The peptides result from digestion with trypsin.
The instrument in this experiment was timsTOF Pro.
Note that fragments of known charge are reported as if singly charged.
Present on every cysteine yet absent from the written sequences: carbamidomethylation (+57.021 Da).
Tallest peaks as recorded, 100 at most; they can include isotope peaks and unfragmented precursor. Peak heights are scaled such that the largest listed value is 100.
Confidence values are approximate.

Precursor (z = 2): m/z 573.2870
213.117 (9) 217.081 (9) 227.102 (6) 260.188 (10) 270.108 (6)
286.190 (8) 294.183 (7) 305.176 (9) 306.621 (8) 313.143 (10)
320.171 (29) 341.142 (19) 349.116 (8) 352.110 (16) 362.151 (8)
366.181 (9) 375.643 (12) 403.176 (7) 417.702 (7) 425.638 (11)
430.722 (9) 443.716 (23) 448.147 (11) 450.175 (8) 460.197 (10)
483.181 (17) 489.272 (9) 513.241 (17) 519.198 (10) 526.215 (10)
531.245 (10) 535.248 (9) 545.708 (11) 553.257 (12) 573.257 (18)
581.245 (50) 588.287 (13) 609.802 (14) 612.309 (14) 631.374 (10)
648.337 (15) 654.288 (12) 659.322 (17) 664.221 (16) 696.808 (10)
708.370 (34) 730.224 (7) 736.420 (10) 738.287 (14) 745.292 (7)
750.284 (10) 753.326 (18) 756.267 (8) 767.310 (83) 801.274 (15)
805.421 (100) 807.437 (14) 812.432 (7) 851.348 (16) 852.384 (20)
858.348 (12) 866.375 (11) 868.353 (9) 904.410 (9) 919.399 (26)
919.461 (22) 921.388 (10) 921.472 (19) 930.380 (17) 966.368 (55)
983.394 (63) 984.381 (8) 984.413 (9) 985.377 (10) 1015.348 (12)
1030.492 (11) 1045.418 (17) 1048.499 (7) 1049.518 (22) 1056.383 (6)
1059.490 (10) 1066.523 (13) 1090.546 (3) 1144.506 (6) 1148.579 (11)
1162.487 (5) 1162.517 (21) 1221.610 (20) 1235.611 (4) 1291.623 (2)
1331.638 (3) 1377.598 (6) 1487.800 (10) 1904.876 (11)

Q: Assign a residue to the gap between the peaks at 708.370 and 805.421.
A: The residue mass of proline (P) is 97.053, which matches the gap of 97.051.

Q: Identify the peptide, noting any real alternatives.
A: PENPPSMVFK (almost certain, 99%)

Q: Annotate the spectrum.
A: y7+ 805.421, y6+ 708.370, y8+ 919.461, b8+ 852.384, b3+ 341.142, b7+ 753.326, y9-H2O+ 1030.492, a3+ 313.143, b5+ 535.248, y9+ 1048.499, y2+ 294.183, b2+ 227.102

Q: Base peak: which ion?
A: That peak, m/z 805.421, is y7+: the last 7 residues (PPSMVFK), charge 1+.

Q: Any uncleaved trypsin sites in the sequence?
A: None were missed.

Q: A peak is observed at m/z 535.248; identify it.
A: Assignment for m/z 535.248: b5+, i.e. the first 5 residues (PENPP), charge 1+.